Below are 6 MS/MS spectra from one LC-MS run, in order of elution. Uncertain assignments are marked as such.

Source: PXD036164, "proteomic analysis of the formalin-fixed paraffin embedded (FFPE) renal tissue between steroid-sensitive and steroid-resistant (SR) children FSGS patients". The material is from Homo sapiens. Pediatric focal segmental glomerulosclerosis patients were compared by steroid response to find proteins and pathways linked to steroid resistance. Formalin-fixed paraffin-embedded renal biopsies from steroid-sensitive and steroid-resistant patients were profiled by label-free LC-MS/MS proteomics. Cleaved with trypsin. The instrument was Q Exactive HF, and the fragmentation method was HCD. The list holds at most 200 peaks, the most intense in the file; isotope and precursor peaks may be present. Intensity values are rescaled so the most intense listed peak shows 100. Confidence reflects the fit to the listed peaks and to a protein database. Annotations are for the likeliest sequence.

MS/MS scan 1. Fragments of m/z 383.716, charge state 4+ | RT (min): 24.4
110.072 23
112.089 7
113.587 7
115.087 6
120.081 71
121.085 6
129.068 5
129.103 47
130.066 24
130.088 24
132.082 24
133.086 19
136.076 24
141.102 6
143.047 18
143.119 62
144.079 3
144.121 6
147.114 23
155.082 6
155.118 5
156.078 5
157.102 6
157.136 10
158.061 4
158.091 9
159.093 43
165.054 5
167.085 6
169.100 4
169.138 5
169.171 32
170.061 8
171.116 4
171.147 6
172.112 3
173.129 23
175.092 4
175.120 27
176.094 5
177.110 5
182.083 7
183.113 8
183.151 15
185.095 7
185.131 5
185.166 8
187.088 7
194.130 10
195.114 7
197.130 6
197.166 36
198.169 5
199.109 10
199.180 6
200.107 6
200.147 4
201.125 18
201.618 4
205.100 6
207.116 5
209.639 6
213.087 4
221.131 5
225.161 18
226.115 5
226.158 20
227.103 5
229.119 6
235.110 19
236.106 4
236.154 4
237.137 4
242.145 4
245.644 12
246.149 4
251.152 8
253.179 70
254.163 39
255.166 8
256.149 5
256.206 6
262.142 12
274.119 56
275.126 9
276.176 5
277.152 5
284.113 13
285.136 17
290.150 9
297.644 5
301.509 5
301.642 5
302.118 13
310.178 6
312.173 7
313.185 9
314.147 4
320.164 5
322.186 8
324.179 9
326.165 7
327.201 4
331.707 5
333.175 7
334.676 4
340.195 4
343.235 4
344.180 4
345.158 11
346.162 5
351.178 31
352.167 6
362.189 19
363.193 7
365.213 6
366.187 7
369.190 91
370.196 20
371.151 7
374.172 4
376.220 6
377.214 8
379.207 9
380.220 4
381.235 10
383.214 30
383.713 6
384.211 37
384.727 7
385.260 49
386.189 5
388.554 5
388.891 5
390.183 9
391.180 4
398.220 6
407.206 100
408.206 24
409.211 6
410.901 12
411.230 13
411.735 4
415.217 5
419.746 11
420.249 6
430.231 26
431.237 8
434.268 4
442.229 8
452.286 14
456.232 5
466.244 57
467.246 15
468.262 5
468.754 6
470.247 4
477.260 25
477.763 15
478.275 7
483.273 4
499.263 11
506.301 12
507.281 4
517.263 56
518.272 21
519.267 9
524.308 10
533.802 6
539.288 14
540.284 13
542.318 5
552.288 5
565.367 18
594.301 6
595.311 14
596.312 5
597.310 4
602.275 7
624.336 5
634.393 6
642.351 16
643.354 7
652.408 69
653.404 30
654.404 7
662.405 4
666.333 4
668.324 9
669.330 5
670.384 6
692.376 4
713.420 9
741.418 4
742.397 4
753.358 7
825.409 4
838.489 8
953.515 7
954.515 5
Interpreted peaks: y(1)-H2O = 129.103, y(1)-NH3 = 130.088, immonium Y = 136.076, y(1) = 147.114, immonium W = 159.093, b(3)-H2O²⁺ = 176.094, b(2)-H2O = 236.154, b(2)-NH3 = 237.137, b(2) = 254.163, b(2)+i = 255.166, y(2) = 310.178, internal SLK(+14.02) = 343.235, b(3)-H2O = 351.178, b(3)-NH3 = 352.167, b(3) = 369.190, b(3)+i = 370.196, p-H2O⁴⁺ = 379.207, p⁴⁺ = 383.713, y(9)³⁺ = 388.554, y(9)³⁺+i = 388.891, y(6)-NH3²⁺ = 411.230, y(6)-NH3²⁺+i = 411.735, y(6)²⁺ = 419.746, y(6)²⁺+i = 420.249, y(3) = 452.286, b(4) = 466.244, b(4)+i = 467.246, y(7)-H2O²⁺ = 468.262, y(7)-NH3²⁺ = 468.754, y(7)²⁺ = 477.260, y(7)²⁺+i = 477.763, internal SLK(+14.02)Y = 506.301, y(8)²⁺ = 533.802, y(4) = 565.367, y(5)-H2O = 634.393, y(5) = 652.408, y(6) = 838.489, y(7) = 953.515, y(7)+i = 954.515
Leading candidate: RPDPIDWSLK(+14.02)YK
Confidence: 0.90
Could also be: none close
Bond coverage: 10 of 11 | From protein: Glycine amidinotransferase, mitochondrial (GATM, P50440) | Location: 143-154 | Neutral mass: 1530.835 Da

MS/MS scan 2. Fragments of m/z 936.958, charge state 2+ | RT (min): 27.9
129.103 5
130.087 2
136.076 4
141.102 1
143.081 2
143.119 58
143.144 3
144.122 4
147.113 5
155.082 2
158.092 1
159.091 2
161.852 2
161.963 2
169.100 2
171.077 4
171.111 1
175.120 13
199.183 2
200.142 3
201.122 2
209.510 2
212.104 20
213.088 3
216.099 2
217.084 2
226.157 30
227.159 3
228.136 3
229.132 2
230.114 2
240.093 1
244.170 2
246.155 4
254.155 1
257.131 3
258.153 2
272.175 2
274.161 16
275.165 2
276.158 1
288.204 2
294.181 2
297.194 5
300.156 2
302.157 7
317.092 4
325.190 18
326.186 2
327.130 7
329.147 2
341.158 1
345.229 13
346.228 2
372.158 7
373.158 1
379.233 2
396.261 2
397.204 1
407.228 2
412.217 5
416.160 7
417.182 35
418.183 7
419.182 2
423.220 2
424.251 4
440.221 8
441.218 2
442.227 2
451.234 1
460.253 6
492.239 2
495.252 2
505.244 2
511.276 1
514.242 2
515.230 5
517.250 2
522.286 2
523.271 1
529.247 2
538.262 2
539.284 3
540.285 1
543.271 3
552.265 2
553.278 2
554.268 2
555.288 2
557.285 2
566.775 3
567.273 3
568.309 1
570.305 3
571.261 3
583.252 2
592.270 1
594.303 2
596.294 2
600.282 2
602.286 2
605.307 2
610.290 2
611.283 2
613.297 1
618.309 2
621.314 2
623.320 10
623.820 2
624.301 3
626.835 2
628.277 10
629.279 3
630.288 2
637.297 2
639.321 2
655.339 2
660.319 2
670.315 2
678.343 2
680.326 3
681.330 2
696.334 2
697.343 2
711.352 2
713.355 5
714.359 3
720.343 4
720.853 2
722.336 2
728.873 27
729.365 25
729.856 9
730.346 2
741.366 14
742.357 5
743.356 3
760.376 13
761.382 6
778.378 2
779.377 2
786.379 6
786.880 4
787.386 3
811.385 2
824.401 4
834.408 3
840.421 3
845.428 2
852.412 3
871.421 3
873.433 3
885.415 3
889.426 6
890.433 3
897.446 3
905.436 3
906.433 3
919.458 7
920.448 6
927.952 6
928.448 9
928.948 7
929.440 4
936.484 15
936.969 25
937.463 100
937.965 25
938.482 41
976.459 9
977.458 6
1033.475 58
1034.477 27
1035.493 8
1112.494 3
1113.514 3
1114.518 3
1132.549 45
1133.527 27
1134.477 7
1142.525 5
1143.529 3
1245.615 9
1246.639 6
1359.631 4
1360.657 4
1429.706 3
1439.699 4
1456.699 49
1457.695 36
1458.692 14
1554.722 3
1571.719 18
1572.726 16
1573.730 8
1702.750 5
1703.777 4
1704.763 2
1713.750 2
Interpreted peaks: immonium Y = 136.076, a(1) = 143.119, a(1)+i = 144.122, y(1)-NH3 = 158.092, b(1) = 171.111, y(1) = 175.120, internal NI-CO = 200.142, internal PN = 212.104, internal DP = 213.088, internal SE = 217.084, internal NI = 228.136, y(2)-NH3 = 229.132, y(2) = 246.155, a(2) = 274.161, a(2)+i = 275.165, b(2) = 302.157, internal PNI = 325.190, internal DPN = 327.130, y(3) = 345.229, internal HYD = 416.160, b(3) = 417.182, b(3)+i = 418.183, b(3)+2i = 419.182, y(4) = 460.253, b(4) = 514.242, internal HYDV = 515.230, y(9)²⁺ = 517.250, y(10)²⁺ = 566.775, y(10)²⁺+i = 567.273, internal PNIVGS = 568.309, a(5) = 600.282, y(5)-H2O = 605.307, y(5) = 623.320, b(5) = 628.277, b(5)+i = 629.279, b(5)+2i = 630.288, y(12)²⁺ = 680.326, y(13)-NH3²⁺ = 720.343, y(13)²⁺ = 728.873, b(6) = 741.366, y(6)-H2O = 742.357, y(6)-H2O+i = 743.356, y(6) = 760.376, y(6)+i = 761.382, y(14)²⁺ = 786.379, y(14)²⁺+i = 786.880, y(14)²⁺+2i = 787.386, b(7) = 840.421, y(7)-H2O = 871.421, y(7) = 889.426, y(7)+i = 890.433, b(8) = 897.446, p-H2O²⁺ = 927.952, p-NH3²⁺ = 928.448, p-NH3²⁺+i = 928.948, y(8) = 976.459, y(8)+i = 977.458, y(9) = 1033.475, y(9)+i = 1034.477, b(10) = 1113.514, y(10)-H2O = 1114.518, y(10) = 1132.549, y(11) = 1245.615, y(13)-NH3 = 1439.699, y(13) = 1456.699, y(13)+i = 1457.695, y(13)+2i = 1458.692, y(14)-NH3 = 1554.722, y(14) = 1571.719, y(14)+i = 1572.726, y(14)+2i = 1573.730
Leading candidate: (+57.02)-IMDPNIVGSEHYDVAR
Confidence: 0.75
Could also be: none close
Neutral mass: 1871.901 Da

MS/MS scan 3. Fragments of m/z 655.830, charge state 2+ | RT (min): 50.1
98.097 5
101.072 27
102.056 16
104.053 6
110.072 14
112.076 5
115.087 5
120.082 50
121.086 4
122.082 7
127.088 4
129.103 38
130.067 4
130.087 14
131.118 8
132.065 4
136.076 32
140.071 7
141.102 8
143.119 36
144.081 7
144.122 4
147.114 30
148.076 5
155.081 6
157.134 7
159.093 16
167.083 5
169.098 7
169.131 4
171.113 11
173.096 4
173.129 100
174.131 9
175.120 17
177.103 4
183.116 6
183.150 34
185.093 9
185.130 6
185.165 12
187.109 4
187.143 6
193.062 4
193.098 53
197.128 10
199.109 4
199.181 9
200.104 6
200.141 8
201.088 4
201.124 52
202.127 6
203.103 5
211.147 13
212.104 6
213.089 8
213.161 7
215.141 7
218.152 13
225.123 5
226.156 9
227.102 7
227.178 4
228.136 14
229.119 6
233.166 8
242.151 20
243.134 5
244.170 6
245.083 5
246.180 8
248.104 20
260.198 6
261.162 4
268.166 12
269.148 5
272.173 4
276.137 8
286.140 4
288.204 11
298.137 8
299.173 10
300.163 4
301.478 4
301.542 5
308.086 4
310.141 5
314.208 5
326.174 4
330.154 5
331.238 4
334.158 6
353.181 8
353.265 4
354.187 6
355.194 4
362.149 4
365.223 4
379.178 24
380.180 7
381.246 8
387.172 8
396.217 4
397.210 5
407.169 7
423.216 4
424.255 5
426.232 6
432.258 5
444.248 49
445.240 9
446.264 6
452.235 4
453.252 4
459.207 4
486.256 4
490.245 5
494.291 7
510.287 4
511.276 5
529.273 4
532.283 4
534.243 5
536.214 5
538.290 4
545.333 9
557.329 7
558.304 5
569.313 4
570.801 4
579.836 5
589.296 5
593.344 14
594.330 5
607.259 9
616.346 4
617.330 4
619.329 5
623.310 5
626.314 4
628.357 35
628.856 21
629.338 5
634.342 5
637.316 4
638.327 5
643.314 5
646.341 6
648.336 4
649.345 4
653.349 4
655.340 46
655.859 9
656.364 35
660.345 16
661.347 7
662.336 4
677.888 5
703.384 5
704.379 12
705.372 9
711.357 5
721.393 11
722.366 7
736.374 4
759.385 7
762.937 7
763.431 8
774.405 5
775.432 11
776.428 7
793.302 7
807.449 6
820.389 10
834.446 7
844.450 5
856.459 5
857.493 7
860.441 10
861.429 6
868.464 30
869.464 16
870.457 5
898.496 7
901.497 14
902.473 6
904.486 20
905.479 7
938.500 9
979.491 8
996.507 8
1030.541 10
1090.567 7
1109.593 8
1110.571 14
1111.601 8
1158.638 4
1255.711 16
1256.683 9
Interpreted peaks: immonium E = 102.056, immonium F = 120.082, immonium F+i = 121.086, y(1)-H2O = 129.103, y(1)-NH3 = 130.087, immonium Y = 136.076, y(1) = 147.114, immonium W = 159.093, a(1) = 193.098, y(2)-H2O = 200.141, y(2)-NH3 = 201.124, y(2)-NH3+i = 202.127, y(2) = 218.152, a(2) = 379.178, a(2)+i = 380.180, internal WEA = 387.172, b(2) = 407.169, y(4)-H2O = 426.232, y(4) = 444.248, b(3) = 536.214, y(5) = 557.329, b(4) = 607.259, y(7) = 775.432, y(7)+i = 776.428, y(8) = 904.486, y(9) = 1090.567
Leading candidate: (+57.02)-YWEAFLPEAK
Confidence: 0.90
Could also be: none close
Bond coverage: 8 of 9 | Neutral mass: 1309.645 Da

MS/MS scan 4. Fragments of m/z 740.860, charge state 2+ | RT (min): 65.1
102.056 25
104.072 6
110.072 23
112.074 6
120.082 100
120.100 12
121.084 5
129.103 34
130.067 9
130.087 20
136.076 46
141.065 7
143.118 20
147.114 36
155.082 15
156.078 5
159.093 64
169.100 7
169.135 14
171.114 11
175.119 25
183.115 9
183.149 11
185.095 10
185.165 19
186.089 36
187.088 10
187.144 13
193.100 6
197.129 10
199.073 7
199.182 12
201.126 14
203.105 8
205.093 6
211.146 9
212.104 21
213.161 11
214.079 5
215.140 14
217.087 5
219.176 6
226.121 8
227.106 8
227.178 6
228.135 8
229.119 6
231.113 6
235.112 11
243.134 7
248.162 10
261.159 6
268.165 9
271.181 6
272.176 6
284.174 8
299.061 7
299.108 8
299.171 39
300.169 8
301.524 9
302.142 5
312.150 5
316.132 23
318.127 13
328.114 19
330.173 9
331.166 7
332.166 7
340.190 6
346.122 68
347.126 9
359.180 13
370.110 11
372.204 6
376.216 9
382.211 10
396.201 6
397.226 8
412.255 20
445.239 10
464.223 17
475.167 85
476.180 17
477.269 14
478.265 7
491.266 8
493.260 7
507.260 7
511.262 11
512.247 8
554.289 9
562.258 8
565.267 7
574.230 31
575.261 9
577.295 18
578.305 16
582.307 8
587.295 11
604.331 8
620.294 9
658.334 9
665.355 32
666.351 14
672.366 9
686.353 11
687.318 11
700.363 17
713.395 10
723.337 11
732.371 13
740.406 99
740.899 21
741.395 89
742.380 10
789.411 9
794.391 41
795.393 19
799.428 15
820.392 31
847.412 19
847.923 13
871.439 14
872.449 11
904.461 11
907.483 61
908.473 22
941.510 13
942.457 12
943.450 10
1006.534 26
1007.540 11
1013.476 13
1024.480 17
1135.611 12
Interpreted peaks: immonium E = 102.056, y(1)-H2O = 129.103, y(1)-NH3 = 130.087, y(1) = 147.114, immonium W = 159.093, y(2) = 248.162, a(2) = 318.127, b(2)-H2O = 328.114, b(2) = 346.122, b(2)+i = 347.126, y(3) = 376.216, y(8)-H2O²⁺ = 445.239, b(3) = 475.167, y(4) = 477.269, b(4) = 574.230, y(6) = 665.355, b(5) = 687.318, y(7) = 794.391, y(7)+i = 795.393, y(8) = 907.483, y(9) = 1006.534, y(9)+i = 1007.540, y(10) = 1135.611
Leading candidate: (+27.99)-MWEVLESTTQTK
Confidence: 0.85
Could also be: none close
Bond coverage: 9 of 11 | From protein: Spectrin beta chain, non-erythrocytic 1 (SPTBN1, Q01082) | Location: 1361-1372 | Neutral mass: 1479.705 Da

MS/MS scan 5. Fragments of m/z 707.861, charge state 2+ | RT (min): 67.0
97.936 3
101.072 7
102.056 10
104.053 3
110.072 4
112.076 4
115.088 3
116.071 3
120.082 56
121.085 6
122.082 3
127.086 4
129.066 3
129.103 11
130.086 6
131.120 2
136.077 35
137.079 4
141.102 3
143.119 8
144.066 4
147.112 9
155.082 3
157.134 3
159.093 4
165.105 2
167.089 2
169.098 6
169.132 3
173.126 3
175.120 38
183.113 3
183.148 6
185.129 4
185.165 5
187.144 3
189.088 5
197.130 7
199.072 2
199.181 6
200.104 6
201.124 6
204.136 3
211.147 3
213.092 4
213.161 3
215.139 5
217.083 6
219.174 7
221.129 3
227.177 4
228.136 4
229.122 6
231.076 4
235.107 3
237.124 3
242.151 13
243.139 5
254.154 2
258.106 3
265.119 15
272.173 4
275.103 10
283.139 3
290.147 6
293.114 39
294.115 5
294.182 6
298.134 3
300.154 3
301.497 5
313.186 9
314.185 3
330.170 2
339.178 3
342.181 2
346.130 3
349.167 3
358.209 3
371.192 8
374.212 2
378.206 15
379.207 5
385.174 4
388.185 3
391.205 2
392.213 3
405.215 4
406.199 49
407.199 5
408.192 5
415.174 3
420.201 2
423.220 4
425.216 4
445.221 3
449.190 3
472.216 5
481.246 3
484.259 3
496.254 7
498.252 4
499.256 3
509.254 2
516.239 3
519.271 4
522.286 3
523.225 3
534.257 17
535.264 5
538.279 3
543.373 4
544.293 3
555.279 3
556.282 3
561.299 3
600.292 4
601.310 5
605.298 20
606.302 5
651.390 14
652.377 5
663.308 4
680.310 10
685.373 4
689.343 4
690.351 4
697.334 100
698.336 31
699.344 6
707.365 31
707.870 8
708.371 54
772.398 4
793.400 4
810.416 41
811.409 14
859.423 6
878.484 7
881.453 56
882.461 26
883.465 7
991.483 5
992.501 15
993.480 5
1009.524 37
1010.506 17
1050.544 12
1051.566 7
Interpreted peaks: immonium Q = 101.072, a(1) = 102.056, immonium F = 120.082, immonium F+i = 121.085, immonium Y = 136.077, immonium Y+i = 137.079, internal AL-CO = 157.134, y(1) = 175.120, internal LP-CO = 183.148, internal AL = 185.129, internal QA = 200.104, internal LP = 211.147, internal LQ = 242.151, a(2) = 265.119, b(2)-H2O = 275.103, y(2) = 290.147, b(2) = 293.114, b(2)+i = 294.115, internal LQA = 313.186, y(5)²⁺ = 349.167, a(3) = 378.206, a(3)+i = 379.207, b(3)-H2O = 388.185, internal YLQ = 405.215, b(3) = 406.199, b(3)+i = 407.199, internal PYF = 408.192, y(8)-H2O²⁺ = 496.254, b(4) = 534.257, b(4)+i = 535.264, b(5) = 605.298, b(5)+i = 606.302, y(5)-NH3 = 680.310, y(5) = 697.334, y(5)+i = 698.336, y(5)+2i = 699.344, y(6)-NH3 = 793.400, y(6) = 810.416, y(7) = 881.453, y(7)+i = 882.461, y(7)+2i = 883.465, y(8) = 1009.524
Leading candidate: (+27.99)-TYLQALPYFDR
Confidence: 0.90
Could also be: none close
Bond coverage: 7 of 10 | From protein: NADH dehydrogenase [ubiquinone] iron-sulfur protein 2, mitochondrial (NDUFS2, O75306) | Location: 128-138 | Neutral mass: 1413.707 Da

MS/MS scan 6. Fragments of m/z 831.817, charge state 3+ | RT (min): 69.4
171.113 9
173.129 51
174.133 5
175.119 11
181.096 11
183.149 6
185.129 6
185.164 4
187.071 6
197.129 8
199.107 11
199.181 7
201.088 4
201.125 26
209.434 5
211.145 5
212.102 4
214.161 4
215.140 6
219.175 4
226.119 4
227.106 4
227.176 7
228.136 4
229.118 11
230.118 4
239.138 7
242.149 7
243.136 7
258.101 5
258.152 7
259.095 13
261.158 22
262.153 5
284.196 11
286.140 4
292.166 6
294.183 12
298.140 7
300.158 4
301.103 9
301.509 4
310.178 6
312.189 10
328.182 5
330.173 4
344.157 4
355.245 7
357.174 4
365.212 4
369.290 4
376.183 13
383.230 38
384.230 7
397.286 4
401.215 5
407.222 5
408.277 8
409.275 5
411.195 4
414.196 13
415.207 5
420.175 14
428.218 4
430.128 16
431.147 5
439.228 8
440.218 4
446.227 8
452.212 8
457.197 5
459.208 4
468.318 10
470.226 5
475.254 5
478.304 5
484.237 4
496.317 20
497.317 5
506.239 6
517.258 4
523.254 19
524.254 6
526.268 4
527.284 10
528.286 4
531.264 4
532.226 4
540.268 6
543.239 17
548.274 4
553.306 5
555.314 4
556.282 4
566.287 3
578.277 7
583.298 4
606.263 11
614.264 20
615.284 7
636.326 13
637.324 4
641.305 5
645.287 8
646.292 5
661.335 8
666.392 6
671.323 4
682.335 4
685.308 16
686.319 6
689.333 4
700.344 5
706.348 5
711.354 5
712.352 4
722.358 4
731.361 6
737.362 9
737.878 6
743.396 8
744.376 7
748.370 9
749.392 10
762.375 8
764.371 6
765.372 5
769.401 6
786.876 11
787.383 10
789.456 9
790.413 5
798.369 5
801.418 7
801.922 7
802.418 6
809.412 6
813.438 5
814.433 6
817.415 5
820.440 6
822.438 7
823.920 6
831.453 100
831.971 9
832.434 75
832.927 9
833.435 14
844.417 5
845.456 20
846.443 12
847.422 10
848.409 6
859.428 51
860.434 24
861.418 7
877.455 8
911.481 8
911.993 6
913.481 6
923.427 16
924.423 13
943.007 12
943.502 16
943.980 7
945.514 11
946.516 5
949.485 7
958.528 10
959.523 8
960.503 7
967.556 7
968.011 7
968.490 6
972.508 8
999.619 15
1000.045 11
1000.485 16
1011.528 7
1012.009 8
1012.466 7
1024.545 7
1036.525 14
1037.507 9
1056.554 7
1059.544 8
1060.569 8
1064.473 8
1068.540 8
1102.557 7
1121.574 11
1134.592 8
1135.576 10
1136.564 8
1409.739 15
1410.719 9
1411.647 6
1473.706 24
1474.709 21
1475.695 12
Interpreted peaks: a(2) = 171.113, y(1) = 175.119, b(2)-H2O = 181.096, b(2) = 199.107, a(3) = 284.196, b(3)-H2O = 294.183, b(3) = 312.189, b(4)-H2O = 365.212, b(4) = 383.230, b(4)+i = 384.230, a(5) = 468.318, y(4) = 475.254, b(5)-H2O = 478.304, b(5) = 496.317, b(5)+i = 497.317, y(6) = 661.335, y(14)²⁺ = 737.362, y(7)-H2O = 744.376, y(7) = 762.375, y(15)²⁺ = 801.418, y(15)²⁺+i = 801.922, y(15)²⁺+2i = 802.418, y(8) = 859.428, y(8)+i = 860.434, y(18)²⁺ = 943.007, y(18)²⁺+i = 943.502, y(9) = 972.508, y(14)-CH4SO = 1409.739
Leading candidate: PTLAIIGLIKPLGSM(+15.99)IPTGETQAR
Confidence: 0.90
Could also be: PTLAIIGLIKP(+15.99)LGSMIPTGETQAR - 0.10
Bond coverage: 13 of 23 | From protein: Flavin-containing monooxygenase 1 (FMO1, Q01740) | Location: 364-387 | Neutral mass: 2492.429 Da